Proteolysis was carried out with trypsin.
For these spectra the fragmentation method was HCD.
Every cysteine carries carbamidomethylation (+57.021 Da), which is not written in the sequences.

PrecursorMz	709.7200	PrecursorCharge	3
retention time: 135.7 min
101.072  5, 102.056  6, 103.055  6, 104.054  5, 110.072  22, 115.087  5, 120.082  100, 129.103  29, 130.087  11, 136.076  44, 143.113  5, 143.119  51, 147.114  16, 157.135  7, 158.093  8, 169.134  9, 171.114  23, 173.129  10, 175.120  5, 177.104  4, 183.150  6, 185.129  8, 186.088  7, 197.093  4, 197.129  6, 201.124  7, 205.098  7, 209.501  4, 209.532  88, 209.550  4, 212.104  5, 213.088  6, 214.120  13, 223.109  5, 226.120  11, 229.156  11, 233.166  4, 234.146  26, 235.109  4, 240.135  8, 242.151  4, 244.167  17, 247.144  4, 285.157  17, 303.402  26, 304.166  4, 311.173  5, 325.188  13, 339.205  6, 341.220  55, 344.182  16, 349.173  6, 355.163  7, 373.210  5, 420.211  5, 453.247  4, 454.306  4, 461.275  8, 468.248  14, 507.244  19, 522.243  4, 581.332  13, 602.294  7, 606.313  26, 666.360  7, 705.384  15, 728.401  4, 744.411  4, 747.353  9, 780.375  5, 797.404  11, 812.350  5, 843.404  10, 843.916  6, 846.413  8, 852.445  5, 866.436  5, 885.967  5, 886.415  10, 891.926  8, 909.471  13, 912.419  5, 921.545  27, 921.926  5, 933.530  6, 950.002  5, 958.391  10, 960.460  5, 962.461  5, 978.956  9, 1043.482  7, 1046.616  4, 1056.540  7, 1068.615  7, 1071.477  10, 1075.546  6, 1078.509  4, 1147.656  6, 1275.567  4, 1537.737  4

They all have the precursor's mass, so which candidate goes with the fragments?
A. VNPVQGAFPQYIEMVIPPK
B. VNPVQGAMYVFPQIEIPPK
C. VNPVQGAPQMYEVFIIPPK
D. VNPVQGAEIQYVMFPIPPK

B (VNPVQGAMYVFPQIEIPPK). Matches (b and y ions) = 8 for A, 13 for B, 8 for C and 8 for D.

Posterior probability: 0.99
Fragment ions: Imm-Q = 101.072, Imm-E = 102.056, Imm-M = 104.054, Imm-F = 120.082, y1-18 = 129.103, y1-17 = 130.087, Imm-Y = 136.076, y1 = 147.114, y3^2 = 171.114, b2-17 = 197.093, b2 = 214.120, y2 = 244.167, VQG internal = 285.157, b3 = 311.173, PVQ internal = 325.188, PQI internal = 339.205, y3 = 341.220, PVQGA internal = 453.247, y4 = 454.306, y8^2 = 461.275, PQIE internal = 468.248, PQIEI internal = 581.332, b7 = 666.360, b8-17 = 780.375, b8 = 797.404, y8 = 921.545, b9 = 960.460, y9 = 1068.615